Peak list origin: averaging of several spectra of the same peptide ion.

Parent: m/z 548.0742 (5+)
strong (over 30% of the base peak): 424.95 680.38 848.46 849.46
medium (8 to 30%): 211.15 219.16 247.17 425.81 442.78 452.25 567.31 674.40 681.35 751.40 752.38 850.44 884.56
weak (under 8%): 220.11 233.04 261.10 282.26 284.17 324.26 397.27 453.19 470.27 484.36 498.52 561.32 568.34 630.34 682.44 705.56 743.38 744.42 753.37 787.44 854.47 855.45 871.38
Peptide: MEAAGKPTN[Deamidated]KPNLVC[Carbamidomethyl]GPVQIC[Carbamidomethyl]WHK (likely); MEAAGKPTNKPN[Deamidated]LVC[Carbamidomethyl]GPVQIC[Carbamidomethyl]WHK (long shot)
The peaks do not settle the modification site.
Peak annotations (top candidate):
a2	233.04
b2	261.10
y2	284.17
y3-H2O or b13 3+	452.25
y3	470.27
y4	630.34
y5	743.38
y5 13C	744.42
y6	871.38

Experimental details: The origin of the sample is Escherichia coli. Fragment ions were generated by HCD. Low-resolution MS/MS; allow 0.5 m/z on fragment masses.